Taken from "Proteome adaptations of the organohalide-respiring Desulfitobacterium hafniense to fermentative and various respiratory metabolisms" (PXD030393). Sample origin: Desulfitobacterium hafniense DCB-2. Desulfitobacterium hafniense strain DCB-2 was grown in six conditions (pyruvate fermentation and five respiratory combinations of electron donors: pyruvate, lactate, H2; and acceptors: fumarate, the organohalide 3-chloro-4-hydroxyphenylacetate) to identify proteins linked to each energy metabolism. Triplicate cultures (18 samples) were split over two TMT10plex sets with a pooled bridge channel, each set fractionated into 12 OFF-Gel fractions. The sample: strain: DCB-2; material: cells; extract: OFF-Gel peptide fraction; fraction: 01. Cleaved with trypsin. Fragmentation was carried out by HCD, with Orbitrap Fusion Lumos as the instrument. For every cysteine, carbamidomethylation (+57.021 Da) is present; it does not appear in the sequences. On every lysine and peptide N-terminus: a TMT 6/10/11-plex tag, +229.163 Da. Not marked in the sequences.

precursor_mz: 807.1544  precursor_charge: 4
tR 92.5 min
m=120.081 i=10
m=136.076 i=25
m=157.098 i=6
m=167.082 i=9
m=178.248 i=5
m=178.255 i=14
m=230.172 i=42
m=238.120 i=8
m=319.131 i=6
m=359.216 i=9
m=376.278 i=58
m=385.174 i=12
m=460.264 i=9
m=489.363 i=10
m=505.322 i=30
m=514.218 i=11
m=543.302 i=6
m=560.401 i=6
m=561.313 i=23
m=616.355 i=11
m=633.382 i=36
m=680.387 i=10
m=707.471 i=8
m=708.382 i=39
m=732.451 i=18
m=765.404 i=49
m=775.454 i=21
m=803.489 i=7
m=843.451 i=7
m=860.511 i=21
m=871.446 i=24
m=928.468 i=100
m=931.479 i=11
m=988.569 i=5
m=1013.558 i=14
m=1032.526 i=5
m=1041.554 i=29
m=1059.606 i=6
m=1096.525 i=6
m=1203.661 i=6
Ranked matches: {"ETTFYGIPSAEEYSAM(+15.99)GSAQGAVQEK": 0.99}
Calculated mass: 3224.5589 Da
Error: +9.2 ppm
Share of listed intensity explained: 78%
Backbone bonds with an ion: 16 of 25
Protein match: Uncharacterized protein (Dhaf_0992, B8FYG5)
Protein positions: 365-390
Taxon: Desulfitobacterium hafniense
Neutral mass: 3224.588 Da
Stretches of unproven order: P8-M16, G17-S18
Fragment ions: 928.468 = b6; 376.278 = y1; 230.172 = cleaved tag; 708.382 = b4; 633.382 = y3; 505.322 = y2; 1041.554 = b7; 136.076 = immonium Y; 871.446 = b5; 561.313 = b3; 860.511 = y6; 732.451 = y4; 1013.558 = a7; 385.174 = internal-PSAE; 616.355 = y3-NH3; 514.218 = internal-PSAEE; 680.387 = a4; 120.081 = immonium F; 359.216 = b1; 460.264 = b2; 843.451 = a5; 803.489 = y5; 1203.661 = y10; 1059.606 = y8; 543.302 = b3-H2O; 988.569 = y7